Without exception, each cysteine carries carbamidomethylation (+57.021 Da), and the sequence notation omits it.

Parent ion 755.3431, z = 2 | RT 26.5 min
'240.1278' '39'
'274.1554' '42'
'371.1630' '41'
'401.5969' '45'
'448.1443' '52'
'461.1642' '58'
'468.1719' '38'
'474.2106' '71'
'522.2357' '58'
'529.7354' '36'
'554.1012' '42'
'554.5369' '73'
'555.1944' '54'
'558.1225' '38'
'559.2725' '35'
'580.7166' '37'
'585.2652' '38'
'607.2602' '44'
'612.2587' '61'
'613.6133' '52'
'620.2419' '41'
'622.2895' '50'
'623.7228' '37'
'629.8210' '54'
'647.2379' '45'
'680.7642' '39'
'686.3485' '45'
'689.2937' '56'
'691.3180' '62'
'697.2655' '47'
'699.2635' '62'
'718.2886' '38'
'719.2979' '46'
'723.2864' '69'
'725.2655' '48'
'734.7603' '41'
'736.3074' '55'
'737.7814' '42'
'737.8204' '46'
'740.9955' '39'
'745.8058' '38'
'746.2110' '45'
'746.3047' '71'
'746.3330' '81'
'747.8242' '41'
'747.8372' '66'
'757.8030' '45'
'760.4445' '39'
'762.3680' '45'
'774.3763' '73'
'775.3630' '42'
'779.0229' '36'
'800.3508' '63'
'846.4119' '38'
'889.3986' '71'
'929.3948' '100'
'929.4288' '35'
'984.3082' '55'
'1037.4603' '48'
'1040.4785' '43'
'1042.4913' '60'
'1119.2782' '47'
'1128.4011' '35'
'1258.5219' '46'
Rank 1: no reliable match
Neutral mass: 1508.672 Da

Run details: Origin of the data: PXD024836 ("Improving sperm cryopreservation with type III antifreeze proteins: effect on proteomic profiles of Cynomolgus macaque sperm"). Sample conditions: organism: Macaca fascicularis; material: sperm. Enzymatic digestion was performed using trypsin. The instrument in this experiment was timsTOF Pro.